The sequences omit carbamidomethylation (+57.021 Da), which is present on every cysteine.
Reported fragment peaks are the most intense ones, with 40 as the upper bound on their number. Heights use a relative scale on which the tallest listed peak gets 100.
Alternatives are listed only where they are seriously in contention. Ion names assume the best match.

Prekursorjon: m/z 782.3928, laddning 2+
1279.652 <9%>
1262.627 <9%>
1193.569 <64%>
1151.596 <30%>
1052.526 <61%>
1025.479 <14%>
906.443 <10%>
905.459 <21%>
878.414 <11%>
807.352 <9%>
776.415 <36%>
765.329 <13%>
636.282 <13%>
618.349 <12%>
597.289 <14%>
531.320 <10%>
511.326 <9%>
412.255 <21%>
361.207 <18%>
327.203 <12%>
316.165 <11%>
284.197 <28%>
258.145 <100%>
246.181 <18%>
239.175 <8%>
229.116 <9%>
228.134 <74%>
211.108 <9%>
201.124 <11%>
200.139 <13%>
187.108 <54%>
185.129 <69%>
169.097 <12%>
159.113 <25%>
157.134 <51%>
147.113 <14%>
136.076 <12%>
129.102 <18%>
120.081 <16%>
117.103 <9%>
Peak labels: 147.113 y1 +K; 636.282 y6; 765.329 y7 +E; 878.414 y8 +I; 1025.479 y9 +F; 1193.569 y11 +PA; 597.289 y11(2+); 187.108 b2 +SV; 258.145 b3 +A; 129.102 y1-H2O; 169.097 b2-H2O; 159.113 a2; 284.197 internal VAL; 316.165 internal PAF; 120.081 imm. F
Top hit: SVALPAFIETSEDGK, 90%
Formula: C69H110N16O25
Calculated monoisotopic mass: 1562.7828 Da
Mass error: -7.5 ppm
Explained intensity: 42%
Bonds covered: 8 of 14
Protein: Ribonucleoside-diphosphate reductase large chain 1 (RNR1, P21524)
Protein's organism: Saccharomyces cerevisiae
Measured neutral mass: 1562.771 Da

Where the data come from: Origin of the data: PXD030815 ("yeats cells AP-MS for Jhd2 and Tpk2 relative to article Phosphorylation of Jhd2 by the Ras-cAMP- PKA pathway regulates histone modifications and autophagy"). Organism of origin: Saccharomyces cerevisiae. Conditions of this sample: material: affinity-purified protein complexes from cell lysate; medium: YPD rich medium; time: grown to OD600 1.0; extract: anti-FLAG or IgG bead affinity purification, on-bead trypsin digest. The digestion used trypsin. Acquisition: HCD on Q Exactive HF.